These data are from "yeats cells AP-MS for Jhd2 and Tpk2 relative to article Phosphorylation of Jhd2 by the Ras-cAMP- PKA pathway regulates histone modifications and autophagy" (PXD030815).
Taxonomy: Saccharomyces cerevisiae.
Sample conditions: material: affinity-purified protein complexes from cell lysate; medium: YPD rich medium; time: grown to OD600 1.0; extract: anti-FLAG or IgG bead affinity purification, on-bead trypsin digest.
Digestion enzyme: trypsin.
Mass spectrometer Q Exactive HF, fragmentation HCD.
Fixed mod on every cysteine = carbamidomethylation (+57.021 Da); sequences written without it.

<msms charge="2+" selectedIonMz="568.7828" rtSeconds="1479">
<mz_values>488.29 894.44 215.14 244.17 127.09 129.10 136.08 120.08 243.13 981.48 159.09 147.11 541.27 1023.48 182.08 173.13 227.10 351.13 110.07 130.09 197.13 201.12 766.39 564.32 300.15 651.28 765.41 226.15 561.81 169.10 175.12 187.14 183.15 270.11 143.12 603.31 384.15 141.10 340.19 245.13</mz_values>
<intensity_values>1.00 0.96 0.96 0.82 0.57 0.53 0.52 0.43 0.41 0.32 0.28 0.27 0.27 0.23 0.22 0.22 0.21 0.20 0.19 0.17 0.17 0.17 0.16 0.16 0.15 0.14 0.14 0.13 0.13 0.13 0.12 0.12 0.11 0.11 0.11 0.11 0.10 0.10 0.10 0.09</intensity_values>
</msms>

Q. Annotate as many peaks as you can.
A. y1 147.11, y2 244.17, y4 488.29, y5 603.31, y6 766.39, y8 894.44, y9 1023.48, b2 243.13, b3 300.15, y1-H2O 129.10, y1-NH3 130.09, y2-H2O 226.15, a2 215.14, internal PF 245.13, imm(F) 120.08, imm(Y) 136.08

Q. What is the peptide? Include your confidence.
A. LEGAYDPFPK 99%

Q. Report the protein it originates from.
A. Methionine aminopeptidase 1 (MAP1, Q01662), residues 72 to 81.

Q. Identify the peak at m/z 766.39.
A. At m/z 766.39: y6, corresponding to the last 6 residues (YDPFPK), charge 1+.

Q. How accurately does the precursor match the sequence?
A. That is an error of -3.5 ppm, since the calculated m/z is 568.7848.